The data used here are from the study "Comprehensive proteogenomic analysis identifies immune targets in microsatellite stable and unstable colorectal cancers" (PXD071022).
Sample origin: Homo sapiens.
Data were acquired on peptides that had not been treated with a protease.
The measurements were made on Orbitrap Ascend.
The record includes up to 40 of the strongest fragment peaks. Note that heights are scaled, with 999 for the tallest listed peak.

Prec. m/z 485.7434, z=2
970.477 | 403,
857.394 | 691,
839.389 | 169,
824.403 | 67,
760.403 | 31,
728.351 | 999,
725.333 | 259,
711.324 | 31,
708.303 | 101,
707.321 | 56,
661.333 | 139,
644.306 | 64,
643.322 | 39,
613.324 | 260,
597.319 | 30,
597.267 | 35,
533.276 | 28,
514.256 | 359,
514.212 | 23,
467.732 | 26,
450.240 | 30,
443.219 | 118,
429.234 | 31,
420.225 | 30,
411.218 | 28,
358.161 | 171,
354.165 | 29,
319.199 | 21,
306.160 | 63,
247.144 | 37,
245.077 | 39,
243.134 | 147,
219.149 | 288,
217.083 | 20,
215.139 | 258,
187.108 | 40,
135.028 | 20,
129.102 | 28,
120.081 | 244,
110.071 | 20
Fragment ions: y2 +RM 306.160; y3 +H 443.219; y4 +A 514.256; y5 +V 613.324; y6 +D 728.351; y7 +E 857.394; b2 +IE 243.134; b3 +D 358.161; b7²⁺ 411.218; y6-NH3 711.324; y7-H2O 839.389; a2 215.139; prec 970.477; internal ED-CO 217.083; internal ED 245.077; immonium H 110.071
Sequence: IEDVAHRM, secure, 99%
Calculated monoisotopic mass: 969.4702 Da
Mass error: +2.1 ppm
Backbone bonds with an ion: 7 of 7
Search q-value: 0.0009
Protein match: tRNA N6-adenosine threonylcarbamoyltransferase (OSGEP, Q9NPF4)
Order not fixed by the main ion series: none